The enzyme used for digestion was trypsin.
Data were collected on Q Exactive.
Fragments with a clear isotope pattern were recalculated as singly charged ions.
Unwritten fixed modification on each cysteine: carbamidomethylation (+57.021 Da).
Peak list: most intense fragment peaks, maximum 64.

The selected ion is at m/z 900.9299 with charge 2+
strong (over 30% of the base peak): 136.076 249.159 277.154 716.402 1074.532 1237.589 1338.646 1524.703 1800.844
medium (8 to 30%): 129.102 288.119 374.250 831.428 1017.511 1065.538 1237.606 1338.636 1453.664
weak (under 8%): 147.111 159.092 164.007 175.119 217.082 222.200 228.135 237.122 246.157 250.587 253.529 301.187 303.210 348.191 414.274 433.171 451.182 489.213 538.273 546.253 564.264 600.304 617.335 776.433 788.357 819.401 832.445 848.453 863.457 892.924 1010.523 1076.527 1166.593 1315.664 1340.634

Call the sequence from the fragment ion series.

The precursor has m/z 900.9299 and charge 2+, which gives a neutral mass of 1799.845 Da.

y series, C-terminal end first, starting from the mass of water plus a proton (19.018):
y1 147.111: +128.093 = K
y2 303.210: +156.099 = R
y3 374.250: +71.040 = A
y5 617.335: +243.085 = a gap that could be D + Q, or E + N, or G + W
y6 716.402: +99.067 = V
y7 831.428: +115.026 = D
y8 1017.511: +186.083 = W
y9 1074.532: +57.021 = G
y10 1237.589: +163.057 = Y
y11 1338.646: +101.057 = T
y12 1453.664: +115.018 = D
y13 1524.703: +71.039 = A
Subtract the last y ion from the whole peptide (MH+): 276.15 = a gap that could be L/I + Y

b fragments, read from the N-terminus, starting with one proton (1.007):
b2 277.154: +276.147 = a gap that could be L/I + Y
b3 348.191: +71.037 = A
b5 564.264: +216.073 = a gap that could be D + T, or E + S

Combined: [gap 276.147]ADTYGWDV[gap 243.085]ARK. These steps give only the mass of each gap.

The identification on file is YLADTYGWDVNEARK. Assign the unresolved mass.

YL accounts for the 276.147 gap (calc. 276.147).
NE accounts for the 243.085 gap (calc. 243.086).
The peptide's calculated mass is 1799.848 Da.

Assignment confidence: high, 99%
Fragment matches: 129.102: y_1-H2O+; 136.076: imm. Y; 147.111: y_1+; 159.092: imm. W; 217.082: internal-DT; 249.159: a_2+; 277.154: b_2+; 288.119: internal-ADT; 303.210: y_2+; 348.191: b_3+; 374.250: y_3+; 451.182: internal-ADTY; 546.253: b_5-H2O+; 564.264: b_5+; 600.304: y_5-NH3+; 617.335: y_5+; 716.402: y_6+; 819.401: y_14++; 831.428: y_7+; 1017.511: y_8+; 1074.532: y_9+; 1237.589: y_10+; 1338.646: y_11+; 1453.664: y_12+; 1524.703: y_13+; 1800.844: prec+